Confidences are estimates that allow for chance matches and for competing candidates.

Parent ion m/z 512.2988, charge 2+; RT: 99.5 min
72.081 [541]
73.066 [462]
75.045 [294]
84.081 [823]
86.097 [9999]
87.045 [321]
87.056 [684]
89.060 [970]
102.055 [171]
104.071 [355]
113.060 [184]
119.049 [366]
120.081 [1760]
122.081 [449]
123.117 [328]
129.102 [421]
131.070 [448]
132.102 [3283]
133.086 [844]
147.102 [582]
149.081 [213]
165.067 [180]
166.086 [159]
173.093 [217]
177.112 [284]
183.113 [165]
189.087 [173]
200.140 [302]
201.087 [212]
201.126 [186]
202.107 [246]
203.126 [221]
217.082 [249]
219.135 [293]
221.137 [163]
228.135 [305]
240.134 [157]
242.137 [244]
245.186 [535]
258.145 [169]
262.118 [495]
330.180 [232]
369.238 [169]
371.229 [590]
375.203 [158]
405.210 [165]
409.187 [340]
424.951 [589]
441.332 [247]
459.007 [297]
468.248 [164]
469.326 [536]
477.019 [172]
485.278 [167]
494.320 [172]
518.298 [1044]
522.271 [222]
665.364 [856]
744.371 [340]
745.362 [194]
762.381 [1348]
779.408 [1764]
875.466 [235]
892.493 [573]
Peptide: KEIFFNIL
Reliability: high
Mods: none; Source protein: Protein OS-9 (OS9, Q13438); Taxon: Homo sapiens; Residues the ladder does not order: K1-E2
Labelled peaks:
72.081 [541] (unassigned)
73.066 [462] (unassigned)
75.045 [294] (unassigned)
84.081 [823] (imm. K-NH3)
86.097 [9999] (imm. L/I)
87.045 [321] (unassigned)
87.056 [684] (imm. N)
89.060 [970] (unassigned)
102.055 [171] (imm. E)
104.071 [355] (unassigned)
113.060 [184] (unassigned)
119.049 [366] (unassigned)
120.081 [1760] (imm. F)
122.081 [449] (unassigned)
123.117 [328] (unassigned)
129.102 [421] (unassigned)
131.070 [448] (unassigned)
132.102 [3283] (y1)
133.086 [844] (unassigned)
147.102 [582] (unassigned)
149.081 [213] (unassigned)
165.067 [180] (unassigned)
166.086 [159] (unassigned)
173.093 [217] (unassigned)
177.112 [284] (unassigned)
183.113 [165] (unassigned)
189.087 [173] (unassigned)
200.140 [302] (internal NI-CO)
201.087 [212] (unassigned)
201.126 [186] (unassigned)
202.107 [246] (unassigned)
203.126 [221] (unassigned)
217.082 [249] (unassigned)
219.135 [293] (unassigned)
221.137 [163] (unassigned)
228.135 [305] (internal NI)
240.134 [157] (b2-H2O)
242.137 [244] (unassigned)
245.186 [535] (y2)
258.145 [169] (b2)
262.118 [495] (internal FN)
330.180 [232] (unassigned)
369.238 [169] (unassigned)
371.229 [590] (b3)
375.203 [158] (internal FNI)
405.210 [165] (unassigned)
409.187 [340] (internal FFN)
424.951 [589] (unassigned)
441.332 [247] (unassigned)
459.007 [297] (unassigned)
468.248 [164] (unassigned)
469.326 [536] (unassigned)
477.019 [172] (unassigned)
485.278 [167] (unassigned)
494.320 [172] (unassigned)
518.298 [1044] (b4)
522.271 [222] (internal IFFN)
665.364 [856] (b5)
744.371 [340] (unassigned)
745.362 [194] (unassigned)
762.381 [1348] (b6-NH3)
779.408 [1764] (b6)
875.466 [235] (b7-NH3)
892.493 [573] (b7)

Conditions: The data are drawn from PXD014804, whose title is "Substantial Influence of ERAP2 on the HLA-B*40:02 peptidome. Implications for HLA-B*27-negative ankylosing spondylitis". The sample derives from Homo sapiens. Conditions of this sample: strain: HMy2.C1R transfected with HLA-B*40:02; material: B lymphoblastoid cells; extract: HLA class I-bound peptides (W6/32 immunoaffinity, acid elution). Take into account that no protease digestion was applied to these peptides. Instrument: Q Exactive; fragmentation: HCD.